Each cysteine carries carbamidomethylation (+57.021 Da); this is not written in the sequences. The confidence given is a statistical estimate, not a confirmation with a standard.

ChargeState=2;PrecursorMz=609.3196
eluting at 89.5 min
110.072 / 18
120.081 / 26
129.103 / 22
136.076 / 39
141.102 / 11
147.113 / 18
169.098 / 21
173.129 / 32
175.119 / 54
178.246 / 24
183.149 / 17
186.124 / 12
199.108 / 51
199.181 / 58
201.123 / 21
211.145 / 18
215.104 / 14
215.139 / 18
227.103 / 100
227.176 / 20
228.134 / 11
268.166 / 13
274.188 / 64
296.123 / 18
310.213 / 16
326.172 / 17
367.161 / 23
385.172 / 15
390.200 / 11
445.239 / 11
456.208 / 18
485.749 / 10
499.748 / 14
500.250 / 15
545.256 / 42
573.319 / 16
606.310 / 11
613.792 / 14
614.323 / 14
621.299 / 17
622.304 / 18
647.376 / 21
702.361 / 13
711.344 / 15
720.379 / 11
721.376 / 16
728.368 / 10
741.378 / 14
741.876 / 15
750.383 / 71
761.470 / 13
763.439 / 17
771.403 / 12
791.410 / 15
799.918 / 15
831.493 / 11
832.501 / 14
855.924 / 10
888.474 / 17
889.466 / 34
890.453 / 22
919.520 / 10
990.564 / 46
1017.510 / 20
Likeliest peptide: no confident match

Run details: Sample species: Moorella thermoacetica ATCC 39073. Sample details: strain: ATCC 39073. The protease used was trypsin. Spectra were recorded on Orbitrap Fusion Lumos using HCD fragmentation.